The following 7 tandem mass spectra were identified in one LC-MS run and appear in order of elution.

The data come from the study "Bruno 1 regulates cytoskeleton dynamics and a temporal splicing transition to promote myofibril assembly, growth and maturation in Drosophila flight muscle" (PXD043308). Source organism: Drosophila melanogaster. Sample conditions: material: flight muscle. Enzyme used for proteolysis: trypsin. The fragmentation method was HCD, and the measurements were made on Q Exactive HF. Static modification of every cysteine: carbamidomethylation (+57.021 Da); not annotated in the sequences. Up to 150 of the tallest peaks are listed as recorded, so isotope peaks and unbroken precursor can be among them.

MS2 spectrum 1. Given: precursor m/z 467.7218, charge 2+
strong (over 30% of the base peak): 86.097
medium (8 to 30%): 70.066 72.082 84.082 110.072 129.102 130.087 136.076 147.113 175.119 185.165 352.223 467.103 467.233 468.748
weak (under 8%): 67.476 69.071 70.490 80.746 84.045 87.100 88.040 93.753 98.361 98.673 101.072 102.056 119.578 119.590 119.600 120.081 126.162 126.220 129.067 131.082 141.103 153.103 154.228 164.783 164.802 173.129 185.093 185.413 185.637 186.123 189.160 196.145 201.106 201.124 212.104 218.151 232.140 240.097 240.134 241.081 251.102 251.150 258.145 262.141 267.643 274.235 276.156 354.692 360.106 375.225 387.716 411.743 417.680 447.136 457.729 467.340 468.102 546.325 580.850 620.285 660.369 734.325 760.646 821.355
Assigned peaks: 86.097 [imm(L/I)], 129.102 [y1-H2O], 147.113 [y1], 84.082 [imm(K-NH3)], 130.087 [y1-NH3], 262.141 [y2], 84.045 [imm(E-H2O)], 201.124 [b2], 102.056 [imm(E)], 821.355 [y7], 173.129 [a2], 734.325 [y6], 447.136 [int. SDED], 87.100 [imm(L/I) isotope], 375.225 [y3], 360.106 [int. DED], 88.040 [imm(D)]
Assignment: ISDEDIDK
Confidence: 95%
Cleavages seen: 5 of 7

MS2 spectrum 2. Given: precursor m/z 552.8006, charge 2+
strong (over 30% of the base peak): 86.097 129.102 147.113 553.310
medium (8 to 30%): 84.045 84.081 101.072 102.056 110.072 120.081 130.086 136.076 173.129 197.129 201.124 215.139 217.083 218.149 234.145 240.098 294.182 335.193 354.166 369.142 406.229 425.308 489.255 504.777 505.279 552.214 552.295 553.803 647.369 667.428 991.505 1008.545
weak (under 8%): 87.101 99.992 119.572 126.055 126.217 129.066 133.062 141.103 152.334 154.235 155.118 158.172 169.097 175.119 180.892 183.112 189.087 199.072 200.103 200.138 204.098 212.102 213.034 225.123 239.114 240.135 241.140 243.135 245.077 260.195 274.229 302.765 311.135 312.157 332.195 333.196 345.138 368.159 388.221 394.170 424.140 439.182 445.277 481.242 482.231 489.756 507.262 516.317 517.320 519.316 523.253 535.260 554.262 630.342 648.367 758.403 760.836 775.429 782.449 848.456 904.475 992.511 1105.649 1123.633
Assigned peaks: 86.097 [imm(L/I)], 129.102 [y1-H2O], 147.113 [y1], 102.056 [imm(E)], 84.081 [imm(K-NH3)], 130.086 [y1-NH3], 84.045 [imm(E-H2O)], 201.124 [b2], 647.369 [y6], 101.072 [imm(Q)], 991.505 [y9], 173.129 [a2], 335.193 [y3], 406.229 [y4], 234.145 [y2], 519.316 [y5], 904.475 [y8], 630.342 [y6-NH3], 758.403 [y7-NH3], 992.511 [y9 isotope], 775.429 [y7], 183.112 [b2-H2O], 648.367 [y6 isotope], 312.157 [b3-H2O], 388.221 [y7^2], 87.101 [imm(L/I) isotope]
Assignment: LSEQQLATSK
Confidence: 99%
Cleavages seen: 9 of 9

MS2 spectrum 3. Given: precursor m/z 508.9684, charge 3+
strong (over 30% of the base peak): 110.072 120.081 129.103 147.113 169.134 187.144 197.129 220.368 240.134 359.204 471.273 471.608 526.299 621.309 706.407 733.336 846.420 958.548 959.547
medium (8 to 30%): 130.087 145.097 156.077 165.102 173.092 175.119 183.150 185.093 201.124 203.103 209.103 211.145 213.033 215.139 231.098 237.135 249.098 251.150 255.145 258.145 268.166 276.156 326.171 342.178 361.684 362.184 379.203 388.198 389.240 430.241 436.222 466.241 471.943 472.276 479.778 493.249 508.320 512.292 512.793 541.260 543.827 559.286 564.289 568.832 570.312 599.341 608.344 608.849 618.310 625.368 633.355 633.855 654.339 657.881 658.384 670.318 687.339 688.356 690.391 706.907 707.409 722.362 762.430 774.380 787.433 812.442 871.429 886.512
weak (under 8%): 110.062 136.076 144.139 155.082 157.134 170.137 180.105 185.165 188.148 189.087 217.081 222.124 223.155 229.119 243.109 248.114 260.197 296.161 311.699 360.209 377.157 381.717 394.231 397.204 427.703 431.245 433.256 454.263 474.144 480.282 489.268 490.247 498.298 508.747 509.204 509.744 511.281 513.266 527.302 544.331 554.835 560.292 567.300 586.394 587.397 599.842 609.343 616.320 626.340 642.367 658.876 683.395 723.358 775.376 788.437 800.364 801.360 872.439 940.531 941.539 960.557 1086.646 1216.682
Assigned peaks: 471.273 [y12^3], 129.103 [y1-H2O], 958.548 [y8], 471.608 [y12^3 isotope], 110.072 [imm(H)], 147.113 [y1], 706.407 [y12^2], 959.547 [y8 isotope], 526.299 [y4], 130.087 [y1-NH3], 658.384 [y11^2 isotope], 657.881 [y11^2], 258.145 [y2-H2O], 543.827 [y9^2], 471.943 [y12^3 2nd isotope], 326.171 [int. PVE], 706.907 [y12^2 isotope], 762.430 [y6], 183.150 [a2], 608.344 [y10^2], 599.341 [y10-H2O^2], 625.368 [y5], 608.849 [y10^2 isotope], 276.156 [y2], 568.832 [b10^2], 389.240 [y3], 211.145 [b2], 479.778 [y8^2], 707.409 [y12^2 2nd isotope], 472.276 [y12^3 3rd isotope], 570.312 [int. PVHVH], 381.717 [y6^2], 599.842 [y10-H2O^2 isotope], 454.263 [int. PVEK], 683.395 [int. PVHVHI], 527.302 [y4 isotope], 960.557 [y8 2nd isotope], 433.256 [int. PVHV], 480.282 [y8^2 isotope], 941.539 [y8-H2O isotope], 1086.646 [y9], 940.531 [y8-H2O], 544.331 [y9^2 isotope]
Assignment: IPVEKPVHVHIEK
Confidence: 99%
Cleavages seen: 11 of 12
Likely also present: ATLDEDNLK (2+, m/z 509.76): 173.092 [b2], 260.197 [y2], 489.268 [y4], 618.310 [y5], 733.336 [y6], 846.420 [y7]

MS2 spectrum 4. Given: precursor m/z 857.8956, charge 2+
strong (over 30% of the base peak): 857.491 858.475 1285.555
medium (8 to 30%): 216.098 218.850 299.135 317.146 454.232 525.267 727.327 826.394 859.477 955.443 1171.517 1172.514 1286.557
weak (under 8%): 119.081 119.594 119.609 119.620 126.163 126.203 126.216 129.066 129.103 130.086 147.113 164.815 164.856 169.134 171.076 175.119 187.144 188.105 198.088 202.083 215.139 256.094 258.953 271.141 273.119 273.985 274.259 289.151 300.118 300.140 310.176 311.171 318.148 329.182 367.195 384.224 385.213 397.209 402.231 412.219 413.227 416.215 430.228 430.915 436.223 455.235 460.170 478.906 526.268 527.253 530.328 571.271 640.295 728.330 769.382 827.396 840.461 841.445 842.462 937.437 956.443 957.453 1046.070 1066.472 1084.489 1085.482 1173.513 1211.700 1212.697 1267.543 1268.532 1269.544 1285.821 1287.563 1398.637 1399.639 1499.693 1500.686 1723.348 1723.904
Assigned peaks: 1285.555 [y12], 216.098 [b2], 299.135 [b3-H2O], 317.146 [b3], 1286.557 [y12 isotope], 727.327 [y7], 525.267 [y5], 1171.517 [y11], 826.394 [y8], 955.443 [y9], 454.232 [y4], 1172.514 [y11 isotope], 1084.489 [y10], 1268.532 [y12-NH3], 1398.637 [y13], 187.144 [int. TI-CO], 1287.563 [y12 2nd isotope], 412.219 [b4-H2O], 728.330 [y7 isotope], 1399.639 [y13 isotope], 640.295 [y6], 956.443 [y9 isotope], 526.268 [y5 isotope], 1269.544 [y12-NH3 isotope], 1499.693 [y14], 397.209 [y3], 215.139 [int. TI], 1267.543 [y12-H2O], 310.176 [y2], 129.066 [int. AG], 1500.686 [y14 isotope], 1066.472 [y10-H2O], 827.396 [y8 isotope], 130.086 [y1-NH3], 311.171 [int. NTI-H2O], 527.253 [b5-NH3], 129.103 [y1-H2O], 188.105 [a2], 147.113 [y1], 957.453 [y9 2nd isotope], 455.235 [y4 isotope], 430.228 [b4], 289.151 [a3], 300.140 [b3-H2O isotope], 329.182 [int. NTI], 1173.513 [y11 2nd isotope], 318.148 [b3 isotope], 436.223 [y4-H2O], 460.170 [int. NSEE], 416.215 [int. TINS], 937.437 [y9-H2O], 202.083 [int. NS], 198.088 [b2-H2O], 300.118 [b3-NH3]
Assignment: TNTINSEEVSDAGSYK
Confidence: 99%
Cleavages seen: 14 of 15

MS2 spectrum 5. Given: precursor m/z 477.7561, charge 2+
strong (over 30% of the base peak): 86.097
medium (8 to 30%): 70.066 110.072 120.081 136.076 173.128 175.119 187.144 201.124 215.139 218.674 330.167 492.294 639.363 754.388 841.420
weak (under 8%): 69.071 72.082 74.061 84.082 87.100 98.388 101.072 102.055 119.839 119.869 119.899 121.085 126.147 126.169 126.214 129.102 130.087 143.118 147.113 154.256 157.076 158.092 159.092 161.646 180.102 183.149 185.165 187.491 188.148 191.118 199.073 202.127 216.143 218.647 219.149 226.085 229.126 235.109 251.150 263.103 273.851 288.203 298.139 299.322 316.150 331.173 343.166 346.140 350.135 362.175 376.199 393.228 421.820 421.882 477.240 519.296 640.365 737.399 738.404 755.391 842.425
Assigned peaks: 86.097 [imm(L/I)], 120.081 [imm(F)], 639.363 [y5], 754.388 [y6], 841.420 [y7], 175.119 [y1], 201.124 [b2], 173.128 [a2], 492.294 [y4], 72.082 [imm(V)], 393.228 [y3], 842.425 [y7 isotope], 755.391 [y6 isotope], 235.109 [int. DF-CO], 640.365 [y5 isotope], 202.127 [b2 isotope], 350.135 [int. SDF], 298.139 [b3-H2O], 263.103 [int. DF], 87.100 [imm(L/I) isotope], 316.150 [b3], 376.199 [y3-NH3], 121.085 [imm(F) isotope], 158.092 [y1-NH3]
Assignment: ISDFVFAR
Confidence: 99%
Cleavages seen: 6 of 7

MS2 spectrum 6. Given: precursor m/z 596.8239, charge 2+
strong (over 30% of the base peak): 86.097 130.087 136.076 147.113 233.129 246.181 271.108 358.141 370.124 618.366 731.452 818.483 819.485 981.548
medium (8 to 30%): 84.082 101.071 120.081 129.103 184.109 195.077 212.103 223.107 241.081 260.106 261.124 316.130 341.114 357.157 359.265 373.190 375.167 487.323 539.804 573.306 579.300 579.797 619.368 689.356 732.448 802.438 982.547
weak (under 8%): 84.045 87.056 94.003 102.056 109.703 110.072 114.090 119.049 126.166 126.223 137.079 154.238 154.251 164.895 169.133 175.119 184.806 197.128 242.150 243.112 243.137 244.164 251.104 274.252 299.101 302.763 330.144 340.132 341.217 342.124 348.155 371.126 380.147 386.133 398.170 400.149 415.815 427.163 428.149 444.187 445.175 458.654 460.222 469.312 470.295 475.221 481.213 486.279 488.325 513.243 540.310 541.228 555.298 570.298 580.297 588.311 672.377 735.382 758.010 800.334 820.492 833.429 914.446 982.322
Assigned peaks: 818.483 [y7], 86.097 [imm(L/I)], 136.076 [imm(Y)], 147.113 [y1], 618.366 [y5], 233.129 [int. PY-CO], 819.485 [y7 isotope], 358.141 [b3-NH3], 981.548 [y8], 731.452 [y6], 130.087 [y1-NH3], 246.181 [y2], 129.103 [y1-H2O], 184.109 [a2], 487.323 [y4], 373.190 [int. LMQ], 359.265 [y3], 84.082 [imm(K-NH3)], 260.106 [int. MQ], 223.107 [int. YS-CO], 195.077 [b2-NH3], 212.103 [b2], 982.547 [y8 isotope], 619.368 [y5 isotope], 357.157 [b3-H2O], 375.167 [b3], 261.124 [int. PY], 539.804 [y9^2], 101.071 [imm(Q)], 251.104 [int. YS], 460.222 [int. SLMQ], 540.310 [y9^2 isotope], 84.045 [imm(Q-NH3)], 444.187 [b4-H2O], 488.325 [y4 isotope], 330.144 [int. PYS-H2O], 820.492 [y7 2nd isotope], 445.175 [b4-NH3], 588.311 [p-NH3^2], 348.155 [int. PYS], 469.312 [y4-H2O], 137.079 [imm(Y) isotope], 87.056 [a1], 341.217 [int. QLV], 242.150 [int. QL], 470.295 [y4-NH3], 486.279 [int. LMQL]
Assignment: NPYSLMQLVK
Confidence: 99%
Cleavages seen: 9 of 9

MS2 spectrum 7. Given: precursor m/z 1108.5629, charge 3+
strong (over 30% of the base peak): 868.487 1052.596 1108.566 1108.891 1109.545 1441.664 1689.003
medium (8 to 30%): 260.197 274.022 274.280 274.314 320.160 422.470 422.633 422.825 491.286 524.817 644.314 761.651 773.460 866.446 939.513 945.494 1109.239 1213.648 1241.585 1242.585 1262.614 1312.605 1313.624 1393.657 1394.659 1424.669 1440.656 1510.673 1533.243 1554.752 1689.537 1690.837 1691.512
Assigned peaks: 1052.596 [b9], 868.487 [b7], 773.460 [y6], 1393.657 [y12], 1262.614 [y11], 1394.659 [y12 isotope], 939.513 [b8], 260.197 [y2], 945.494 [y8]
Assignment: REDLQLIAISDDSFLTLMTESGDLREDLK
Confidence: 90%
Cleavages seen: 8 of 28